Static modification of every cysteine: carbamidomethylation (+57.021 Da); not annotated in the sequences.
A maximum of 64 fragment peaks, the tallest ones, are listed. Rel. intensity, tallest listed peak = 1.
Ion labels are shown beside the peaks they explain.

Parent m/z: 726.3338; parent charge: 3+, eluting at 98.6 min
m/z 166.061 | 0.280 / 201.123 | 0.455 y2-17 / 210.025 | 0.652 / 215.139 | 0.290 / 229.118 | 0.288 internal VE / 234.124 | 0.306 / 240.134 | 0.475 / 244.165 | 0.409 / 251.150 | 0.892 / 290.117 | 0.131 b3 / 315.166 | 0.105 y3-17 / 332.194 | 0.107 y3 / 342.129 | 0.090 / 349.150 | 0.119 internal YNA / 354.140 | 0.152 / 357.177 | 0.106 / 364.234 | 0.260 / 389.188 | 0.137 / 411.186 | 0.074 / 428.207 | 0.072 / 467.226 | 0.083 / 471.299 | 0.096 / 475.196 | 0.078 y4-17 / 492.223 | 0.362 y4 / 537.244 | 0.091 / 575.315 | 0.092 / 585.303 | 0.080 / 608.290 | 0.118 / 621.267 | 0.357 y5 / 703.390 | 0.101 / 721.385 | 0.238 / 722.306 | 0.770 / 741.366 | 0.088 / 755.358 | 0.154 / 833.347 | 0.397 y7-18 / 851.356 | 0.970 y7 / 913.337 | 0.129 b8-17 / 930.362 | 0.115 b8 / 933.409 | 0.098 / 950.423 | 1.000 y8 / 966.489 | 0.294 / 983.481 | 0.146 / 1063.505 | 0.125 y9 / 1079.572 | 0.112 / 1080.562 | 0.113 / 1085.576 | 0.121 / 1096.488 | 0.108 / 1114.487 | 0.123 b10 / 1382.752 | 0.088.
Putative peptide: TGMYYNAELAIVETECNAK
Match probability: 99%
Could also be: none in contention
Chemical formula: C93H145N23O33S2
Calculated monoisotopic mass: 2175.9817 Da
Precursor mass error: -1.0 ppm
From protein: Alpha-2-HS-glycoprotein 1 (ahsg1, A0A1S3KKE9)
Organism: Salmo salar
Precursor neutral mass: 2175.980 Da
Residues whose order the peaks leave open: T1-M3, Y4-E8, L9-A10, E13-T14, N17-K19

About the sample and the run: The sample analysed here came from Salmo salar. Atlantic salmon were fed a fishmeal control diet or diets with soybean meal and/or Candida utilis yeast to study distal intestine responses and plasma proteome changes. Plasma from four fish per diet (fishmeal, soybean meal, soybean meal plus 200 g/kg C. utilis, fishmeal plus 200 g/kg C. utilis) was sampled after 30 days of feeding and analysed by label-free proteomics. Recorded for this sample: material: blood plasma. Proteins were proteolysed with trypsin. Instrument: Q Exactive.